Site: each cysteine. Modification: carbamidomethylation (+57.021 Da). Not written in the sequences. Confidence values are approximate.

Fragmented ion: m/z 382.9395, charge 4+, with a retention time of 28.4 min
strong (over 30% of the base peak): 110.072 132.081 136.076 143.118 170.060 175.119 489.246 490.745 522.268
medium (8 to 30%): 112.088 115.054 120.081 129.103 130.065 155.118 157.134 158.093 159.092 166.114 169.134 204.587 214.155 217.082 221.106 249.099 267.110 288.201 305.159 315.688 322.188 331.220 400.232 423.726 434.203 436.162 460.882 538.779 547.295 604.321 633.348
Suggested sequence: WEHVMSEAVERR [0.99]
Molecular formula: C65H101N21O20S
Intensity explained: 32%
Bonds covered: 6 of 11
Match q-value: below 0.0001
From protein: Metal-dependent transcriptional regulator (OGH68_15805, A0ABY6I7T7)
Position in protein: 104-115
Precursor neutral mass: 1527.729 Da
Order not fixed by the main ion series: W1-H3, S6-E7, A8-E10
Peak identities: y1 = 175.119; y8++ = 489.246; imm(H) = 110.072; y9++ = 538.779; y7++ = 423.726; imm(W) = 159.092; y2++ = 166.114; y5++ = 315.688; y1-NH3 = 158.093; y2 = 331.220; imm(R-NH3) = 112.088

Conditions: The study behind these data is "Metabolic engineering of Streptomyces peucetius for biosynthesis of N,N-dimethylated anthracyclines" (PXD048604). Biological source: Streptomyces peucetius subsp. caesius. The industrial Streptomyces peucetius strain G001 was engineered with aclarubicin and rhodomycin pathway genes and a dnrS deletion to produce N,N-dimethylated anthracyclines. Label-free quantitative proteomics of the engineered strain MAG304, grown in E1 medium and harvested after 2, 3 or 4 days, was used to check whether the P450 DoxA is abundant enough. Digestion protease: trypsin. The instrument in this experiment was Q Exactive HF; ions were fragmented by HCD.